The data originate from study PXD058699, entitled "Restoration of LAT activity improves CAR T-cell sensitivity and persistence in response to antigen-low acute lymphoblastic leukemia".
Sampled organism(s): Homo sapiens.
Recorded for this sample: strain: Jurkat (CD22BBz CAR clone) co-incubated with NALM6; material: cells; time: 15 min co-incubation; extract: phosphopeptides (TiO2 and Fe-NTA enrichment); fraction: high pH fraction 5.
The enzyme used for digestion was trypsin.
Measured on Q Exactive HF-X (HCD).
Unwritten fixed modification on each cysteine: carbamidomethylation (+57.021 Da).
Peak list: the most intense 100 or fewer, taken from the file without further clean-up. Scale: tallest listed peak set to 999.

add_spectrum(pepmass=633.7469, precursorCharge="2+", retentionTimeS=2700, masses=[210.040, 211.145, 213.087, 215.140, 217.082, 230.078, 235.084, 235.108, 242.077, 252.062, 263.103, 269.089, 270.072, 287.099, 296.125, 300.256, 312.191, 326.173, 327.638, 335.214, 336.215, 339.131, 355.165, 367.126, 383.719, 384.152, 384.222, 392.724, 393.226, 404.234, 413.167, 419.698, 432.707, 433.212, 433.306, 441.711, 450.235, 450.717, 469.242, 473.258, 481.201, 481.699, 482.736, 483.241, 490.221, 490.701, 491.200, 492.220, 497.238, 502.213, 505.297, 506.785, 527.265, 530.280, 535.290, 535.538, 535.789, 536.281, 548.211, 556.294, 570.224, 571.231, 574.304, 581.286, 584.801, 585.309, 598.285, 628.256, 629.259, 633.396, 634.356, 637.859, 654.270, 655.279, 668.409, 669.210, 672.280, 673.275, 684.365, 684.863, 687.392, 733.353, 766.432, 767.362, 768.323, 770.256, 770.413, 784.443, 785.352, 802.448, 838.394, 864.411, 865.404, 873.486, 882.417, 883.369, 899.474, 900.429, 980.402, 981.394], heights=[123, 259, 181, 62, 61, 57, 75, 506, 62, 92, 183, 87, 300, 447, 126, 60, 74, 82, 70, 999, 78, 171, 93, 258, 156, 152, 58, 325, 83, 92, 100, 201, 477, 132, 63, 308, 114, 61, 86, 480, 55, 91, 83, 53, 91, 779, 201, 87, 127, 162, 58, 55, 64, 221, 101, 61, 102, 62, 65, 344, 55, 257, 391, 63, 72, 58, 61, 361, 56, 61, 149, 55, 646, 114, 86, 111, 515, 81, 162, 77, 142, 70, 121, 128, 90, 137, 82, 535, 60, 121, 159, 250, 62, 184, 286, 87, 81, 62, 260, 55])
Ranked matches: {"GNDPLTS[+79.9663]S[+79.9663]PGR[+6.0201]": "99%"}
Theoretical neutral mass: 1265.4786 Da; Intensity explained: 36%; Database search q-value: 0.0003; Protein: DNA replication licensing factor MCM2 (MCM2, P49736); Protein's organism: Homo sapiens; Precursor neutral mass: 1265.479 Da; Residues the ladder does not order: G1-N2, P9-R11
Marked peaks:
  335.214 y3 +PGR[+6.0201]
  502.213 y4 +S[+79.9663]
  669.210 y5 +S[+79.9663]
  770.256 y6 +T
  980.402 y8 +PL
  490.701 y8 2+
  548.211 y9 2+ +D
  287.099 b3 +GND
  384.152 b4 +P
  497.238 b5 +L
  598.285 b6 +T
  404.234 y4-H3PO4
  571.231 y5-H3PO4
  672.280 y6-H3PO4
  882.417 y8-H3PO4
  441.711 y8-H3PO4 2+
  481.699 y8-H2O 2+
  269.089 b3-H2O
  270.072 b3-NH3
  367.126 b4-NH3
  469.242 a5
  312.191 int(PLT)
  326.173 int(DPL)
  336.215 y3 13C
  491.200 y8 2+ 13C